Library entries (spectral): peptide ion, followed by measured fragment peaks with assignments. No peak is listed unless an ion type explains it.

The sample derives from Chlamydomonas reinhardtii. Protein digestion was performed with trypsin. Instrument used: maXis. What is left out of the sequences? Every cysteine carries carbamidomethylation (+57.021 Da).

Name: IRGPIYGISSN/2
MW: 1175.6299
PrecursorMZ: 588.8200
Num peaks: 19
136.075 15 immonium Y
203.065 23 y(2)-NH3
220.092 26 y(2)
253.164 14 b(2)-NH3
258.145 8 internal GIS
268.164 9 internal GPI
270.195 10 b(2)
307.120 10 y(3)
477.231 9 y(5)
509.357 36 a(5)
537.343 36 b(5)
672.416 11 a(6)
700.409 21 b(6)
729.436 15 a(7)
757.438 100 b(7)
842.520 43 a(8)
870.522 42 b(8)
939.544 10 b(9)-H2O
1044.567 11 b(10)
Conf.: 99%